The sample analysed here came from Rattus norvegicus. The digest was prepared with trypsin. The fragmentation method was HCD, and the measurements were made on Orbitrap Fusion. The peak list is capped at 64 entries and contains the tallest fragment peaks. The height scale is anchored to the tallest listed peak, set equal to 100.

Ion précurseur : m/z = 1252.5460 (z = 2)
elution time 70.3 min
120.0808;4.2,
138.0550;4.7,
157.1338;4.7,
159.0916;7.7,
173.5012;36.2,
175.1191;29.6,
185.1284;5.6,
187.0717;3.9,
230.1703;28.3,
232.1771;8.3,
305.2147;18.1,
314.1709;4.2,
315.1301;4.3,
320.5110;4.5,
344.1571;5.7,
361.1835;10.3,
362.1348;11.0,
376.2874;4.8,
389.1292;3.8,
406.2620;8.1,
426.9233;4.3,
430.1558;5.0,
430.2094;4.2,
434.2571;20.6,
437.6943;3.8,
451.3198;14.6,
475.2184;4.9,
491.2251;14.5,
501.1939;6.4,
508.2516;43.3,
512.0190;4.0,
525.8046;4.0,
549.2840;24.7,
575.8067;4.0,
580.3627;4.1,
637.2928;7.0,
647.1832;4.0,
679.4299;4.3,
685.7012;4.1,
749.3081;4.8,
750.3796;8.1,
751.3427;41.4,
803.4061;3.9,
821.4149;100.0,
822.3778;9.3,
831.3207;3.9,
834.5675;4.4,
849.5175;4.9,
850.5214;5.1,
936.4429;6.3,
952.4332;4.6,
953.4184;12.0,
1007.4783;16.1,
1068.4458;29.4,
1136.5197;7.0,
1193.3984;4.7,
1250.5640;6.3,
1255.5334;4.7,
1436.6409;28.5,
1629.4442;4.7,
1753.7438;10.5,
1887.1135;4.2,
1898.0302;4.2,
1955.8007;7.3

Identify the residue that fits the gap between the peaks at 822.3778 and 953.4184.
Difference 131.0406, in line with methionine (M) (residue mass 131.0405).

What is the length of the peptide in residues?
Number of residues: 19.

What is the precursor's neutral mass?
2503.077 Da, obtained as 2 × (m/z − 1.00728).

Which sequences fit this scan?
{"(tmtpro)-EDSDAMDWNEADALEFGER": "near certain, 99%"}

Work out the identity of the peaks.
- y1, 175.1191
- y3, 361.1835
- y4, 508.2516
- y5, 637.2928
- y6, 750.3796
- y7, 821.4149
- y8, 936.4429
- y9, 1007.4783
- y10, 1136.5197
- y11, 1250.5640
- y12, 1436.6409
- y15, 1753.7438
- y17, 1955.8007
- b1, 434.2571
- b2, 549.2840
- b4, 751.3427
- b5, 822.3778
- b6, 953.4184
- b7, 1068.4458
- y3-NH3, 344.1571
- y4-NH3, 491.2251
- y7-H2O, 803.4061
- a1, 406.2620
- internal-AL-CO, 157.1338
- internal-AL, 185.1284
- internal-DA, 187.0717
- internal-ALE, 314.1709
- internal-NEA, 315.1301
- internal-DSDA, 389.1292
- internal-NEAD, 430.1558
- imm(F), 120.0808
- imm(W), 159.0916
- whole tag, 305.2147

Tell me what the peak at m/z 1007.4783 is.
The peak at m/z 1007.4783 is the ion y9, which here means the last 9 residues (ADALEFGER), charge 1+.